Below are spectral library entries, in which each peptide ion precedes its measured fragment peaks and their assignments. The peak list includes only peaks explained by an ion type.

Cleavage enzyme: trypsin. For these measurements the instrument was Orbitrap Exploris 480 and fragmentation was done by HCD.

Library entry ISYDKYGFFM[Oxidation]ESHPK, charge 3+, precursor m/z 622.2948
110.072 18 immonium H
120.081 51 immonium F
129.103 100 y1-H2O
136.076 37 immonium Y
147.114 13 y1
173.129 72 a2
201.125 42 b2
223.109 21 int SY-CO
226.121 14 y4-NH3 2+
226.155 15 y2-H2O
244.131 33 int DK
244.167 78 y2
251.104 9 int SY
366.131 9 int SYD
381.225 10 y3
407.194 12 int YDK
468.259 18 y4
494.227 9 int SYDK
570.256 13 int YDKY
597.302 19 y5
661.830 12 y11-CH4SO 2+
680.339 15 y6-CH4SO
693.834 25 y11 2+
719.348 9 y12-CH4SO 2+
744.339 24 y6
751.345 27 y12 2+
800.880 19 y13-CH4SO 2+
827.409 16 b7
832.880 49 y13 2+
844.395 43 y14-CH4SO 2+
867.392 10 y14-H2O 2+
867.895 12 y14-H2O 2+ M+1
876.398 92 y14 2+
891.400 24 y7
974.474 14 b8
1031.500 31 y9-CH4SO
1038.474 10 y8
1095.496 52 y9
1194.561 25 y10-CH4SO
1258.565 45 y10
Assignment confidence: confident

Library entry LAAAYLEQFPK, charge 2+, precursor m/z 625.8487
101.072 10 immonium Q
102.056 9 immonium E
115.087 14 int AA-CO
120.081 54 immonium F
129.103 38 y1-H2O
136.076 40 immonium Y
143.082 9 int AA
147.114 15 y1
157.135 100 a2
185.129 98 b2
214.120 11 int AAA
226.157 8 y2-H2O
244.167 38 y2
256.167 53 b3
299.210 9 a4
306.148 8 int AAY
327.206 15 b4
391.237 29 y3
419.235 9 int AAYL
490.269 11 b5
519.290 17 y4
617.331 9 precursor-NH3 2+
648.340 43 y5
761.423 57 y6
924.487 67 y7
995.530 45 y8
1066.562 65 y9
1137.607 22 y10
Assignment confidence: confident

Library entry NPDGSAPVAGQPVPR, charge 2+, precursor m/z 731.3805
175.121 4 y1
184.110 3 a2
195.078 3 b2-NH3
212.104 10 b2
213.089 2 int PD
270.112 4 int PDG
272.173 7 y2
309.124 4 b3-H2O
310.107 5 b3-NH3
327.133 3 b3
357.143 2 int PDGS
367.129 3 b4-NH3
384.155 4 b4
453.178 3 b5-H2O
454.163 6 b5-NH3
460.773 7 y9 2+
468.293 10 y4
471.189 5 b5
496.297 3 y10 2+
514.232 3 a6
524.213 13 b6-H2O
525.205 6 b6-NH3
542.225 8 b6
596.355 2 y5
653.376 11 y6
674.360 9 y14 2+
722.874 2 precursor-NH3 2+
724.414 16 y7
823.488 3 y8
920.537 100 y9
991.576 19 y10
1078.605 8 y11
1135.627 20 y12
1250.648 10 y13
Assignment confidence: confident

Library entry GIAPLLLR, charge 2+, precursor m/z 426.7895
141.103 6 int AP-CO
143.119 73 a2
169.098 5 int AP
171.114 56 b2
175.120 9 y1
183.150 11 int PL-CO
211.145 8 int PL
227.178 1 int LL
242.151 8 b3
271.179 2 y2-NH3
282.183 1 int IAP
288.205 5 y2
306.217 66 y5 2+
324.232 4 int PLL
341.736 5 y6 2+
384.264 1 y3-NH3
401.289 24 y3
417.784 4 precursor-H2O 2+
514.374 34 y4
594.400 5 y5-NH3
611.427 100 y5
665.436 1 y6-NH3
682.465 58 y6
Assignment confidence: confident